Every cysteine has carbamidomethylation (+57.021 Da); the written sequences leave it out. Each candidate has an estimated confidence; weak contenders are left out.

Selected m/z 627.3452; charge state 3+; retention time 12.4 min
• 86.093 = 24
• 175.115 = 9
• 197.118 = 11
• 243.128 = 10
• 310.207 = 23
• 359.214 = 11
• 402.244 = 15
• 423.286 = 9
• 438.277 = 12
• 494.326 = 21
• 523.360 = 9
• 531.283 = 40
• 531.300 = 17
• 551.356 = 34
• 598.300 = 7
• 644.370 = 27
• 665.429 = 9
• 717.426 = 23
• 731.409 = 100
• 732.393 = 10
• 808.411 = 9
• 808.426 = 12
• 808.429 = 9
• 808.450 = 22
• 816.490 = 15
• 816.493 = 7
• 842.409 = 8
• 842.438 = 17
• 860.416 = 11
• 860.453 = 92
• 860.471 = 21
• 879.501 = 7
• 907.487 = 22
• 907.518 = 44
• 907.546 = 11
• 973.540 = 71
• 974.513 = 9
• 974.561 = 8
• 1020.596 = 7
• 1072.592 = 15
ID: PVLIAGPCVIESLENLR
Confidence: 0.99
Elemental formula: C83H142N22O25S; Calculated monoisotopic mass: 1879.0237 Da; Precursor error: -5.3 ppm; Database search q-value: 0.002; Protein: 2-dehydro-3-deoxyphosphooctonate aldolase (kdsA, Q9ZN55); Location: 11-27; Measured neutral mass: 1879.014 Da; Residues whose order the peaks leave open: P1-V2, P7-C8, N15-L16
Assigned peaks: 175.12 [y1], 243.13 [int. IE], 310.21 [b3], 402.24 [y3], 423.29 [b4], 494.33 [b5], 523.36 [a6], 531.28 [y4], 551.36 [b6], 644.37 [y5], 731.41 [y6], 808.43 [b8], 842.44 [y15²⁺], 860.45 [y7], 879.50 [a9], 907.52 [b9], 973.54 [y8], 1020.60 [b10], 1072.59 [y9]

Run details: Experimental condition: organism: Helicobacter pylori. Proteins were digested with trypsin.